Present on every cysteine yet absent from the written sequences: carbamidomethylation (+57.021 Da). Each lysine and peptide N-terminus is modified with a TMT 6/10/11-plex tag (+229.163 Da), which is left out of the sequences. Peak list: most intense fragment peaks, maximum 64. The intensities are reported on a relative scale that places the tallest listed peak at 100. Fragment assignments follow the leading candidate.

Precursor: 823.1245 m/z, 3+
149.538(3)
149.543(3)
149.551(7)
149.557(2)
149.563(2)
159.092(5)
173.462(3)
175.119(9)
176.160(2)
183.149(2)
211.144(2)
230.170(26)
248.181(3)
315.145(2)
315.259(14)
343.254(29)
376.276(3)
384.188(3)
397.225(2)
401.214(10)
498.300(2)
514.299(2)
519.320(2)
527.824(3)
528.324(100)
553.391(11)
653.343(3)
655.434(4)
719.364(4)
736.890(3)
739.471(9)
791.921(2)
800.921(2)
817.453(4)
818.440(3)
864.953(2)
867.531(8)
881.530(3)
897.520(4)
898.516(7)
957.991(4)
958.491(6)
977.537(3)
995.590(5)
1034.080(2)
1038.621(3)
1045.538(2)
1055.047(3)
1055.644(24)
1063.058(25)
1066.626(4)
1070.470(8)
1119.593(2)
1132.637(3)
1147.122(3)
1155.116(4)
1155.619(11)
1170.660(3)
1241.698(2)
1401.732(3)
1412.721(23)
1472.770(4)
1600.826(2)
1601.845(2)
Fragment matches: 175.119 = y(1) | 401.214 = y(3) | 514.299 = y(4) | 1055.644 = y(7) | 528.324 = y(7)^2 | 1170.660 = y(8) | 1241.698 = y(9) | 1401.732 = y(10) | 1472.770 = y(11) | 736.890 = y(11)^2 | 1600.826 = y(12) | 800.921 = y(12)^2 | 864.953 = y(13)^2 | 957.991 = y(14)^2 | 1063.058 = y(16)^2 | 343.254 = b(1) | 553.391 = b(3) | 739.471 = b(4) | 867.531 = b(5) | 995.590 = b(6) | 1066.626 = b(7) | 1412.721 = b(10) | 977.537 = b(13)^2 | 1034.080 = b(14)^2 | 1147.122 = b(16)^2 | 384.188 = y(3)-NH3 | 1038.621 = y(7)-NH3 | 519.320 = y(7)-H2O^2 | 791.921 = y(12)-H2O^2 | 315.259 = a(1) | 817.453 = precursor-NH3^3 | 183.149 = PL-CO internal | 211.144 = PL internal | 315.145 = WQ internal | 397.225 = PLW internal | 653.343 = PLWQQ internal | 655.434 = PSKI internal | 881.530 = PSKIPE internal | 159.092 = immonium W | 230.170 = cleaved tag | 958.491 = y(14)^2 isotope
What it could be:
1) LPLWQQACADPSKIPER (prob. 0.99)
Modifications: only the fixed ones; Elemental formula: C105[13C]8H181N27[15N]2O30S; Calculated monoisotopic mass: 2466.3459 Da; Species: Homo sapiens; Order taken from the database: P2-L3, P11-K13, P15-E16

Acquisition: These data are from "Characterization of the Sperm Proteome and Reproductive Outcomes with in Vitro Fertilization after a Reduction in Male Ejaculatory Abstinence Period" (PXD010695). Sample organism: Homo sapiens. Proteins were digested with trypsin. Instrument: Orbitrap Fusion, HCD.